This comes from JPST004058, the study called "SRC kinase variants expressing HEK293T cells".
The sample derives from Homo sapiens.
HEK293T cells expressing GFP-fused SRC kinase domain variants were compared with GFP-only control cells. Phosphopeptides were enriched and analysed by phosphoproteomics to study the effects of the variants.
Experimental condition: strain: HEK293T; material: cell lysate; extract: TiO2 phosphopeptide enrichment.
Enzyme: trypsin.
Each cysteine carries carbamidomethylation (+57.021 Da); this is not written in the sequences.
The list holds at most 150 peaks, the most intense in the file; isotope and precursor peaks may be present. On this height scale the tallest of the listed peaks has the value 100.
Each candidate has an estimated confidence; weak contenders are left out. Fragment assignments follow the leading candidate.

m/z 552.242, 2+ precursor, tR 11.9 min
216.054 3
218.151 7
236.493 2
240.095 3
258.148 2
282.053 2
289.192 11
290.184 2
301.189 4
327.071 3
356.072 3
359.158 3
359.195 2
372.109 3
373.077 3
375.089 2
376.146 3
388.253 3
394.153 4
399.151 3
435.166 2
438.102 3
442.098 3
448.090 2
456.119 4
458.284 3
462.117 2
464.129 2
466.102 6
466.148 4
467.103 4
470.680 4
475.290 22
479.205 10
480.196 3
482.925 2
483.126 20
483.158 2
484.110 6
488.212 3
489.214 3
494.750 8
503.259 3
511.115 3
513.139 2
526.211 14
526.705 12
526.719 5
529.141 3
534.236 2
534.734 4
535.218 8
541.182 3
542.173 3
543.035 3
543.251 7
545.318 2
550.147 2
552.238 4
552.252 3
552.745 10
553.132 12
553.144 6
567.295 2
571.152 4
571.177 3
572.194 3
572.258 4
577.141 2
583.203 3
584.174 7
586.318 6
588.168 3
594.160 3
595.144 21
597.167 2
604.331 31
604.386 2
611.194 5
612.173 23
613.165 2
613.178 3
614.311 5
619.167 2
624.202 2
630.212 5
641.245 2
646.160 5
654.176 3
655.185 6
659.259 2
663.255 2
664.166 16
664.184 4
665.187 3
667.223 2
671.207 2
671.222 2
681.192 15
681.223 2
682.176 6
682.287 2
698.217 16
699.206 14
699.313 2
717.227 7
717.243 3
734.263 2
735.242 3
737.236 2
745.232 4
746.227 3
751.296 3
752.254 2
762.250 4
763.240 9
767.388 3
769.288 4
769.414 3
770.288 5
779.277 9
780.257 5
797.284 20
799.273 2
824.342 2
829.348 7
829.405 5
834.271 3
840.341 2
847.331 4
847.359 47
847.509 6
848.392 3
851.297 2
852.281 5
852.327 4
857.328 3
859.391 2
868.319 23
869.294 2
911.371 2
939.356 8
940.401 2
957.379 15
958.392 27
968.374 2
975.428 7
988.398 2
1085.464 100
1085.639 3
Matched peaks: y2+ = 218.151 | y3+ = 289.192 | y4+ = 388.253 | y5+ = 475.290 | y6+ = 604.331 | y7+ = 847.359 | y8+ = 975.428 | y8++ = 488.212 | b8+ = 957.379 | y6-H2O+ = 586.318 | y7-H2O+ = 829.348 | y8-NH3+ = 958.392 | y8-H2O++ = 479.205 | b2-NH3+ = 240.095 | b3-NH3+ = 483.126 | b4-H2O+ = 611.194 | b4-NH3+ = 612.173 | b5-H2O+ = 698.217 | b5-NH3+ = 699.206 | b6-H2O+ = 797.284 | b7-H2O+ = 868.319 | b8-H2O+ = 939.356 | prec-H3PO4++ = 503.259 | internal SVA = 258.148 | b4-NH3+ isotope = 613.178
Proposed peptides:
1. QQY[Phospho]ESVAAK (0.99)
PTMs: phosphorylation on Y3 | Formula: C44H71N12O19P | Calculated mass: 1102.4696 Da | Explained intensity: 36% | Cleavages seen: 8 of 8 | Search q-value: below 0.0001 | Organism: Homo sapiens | Observed mass: 1102.469 Da | Residues whose order the peaks leave open: none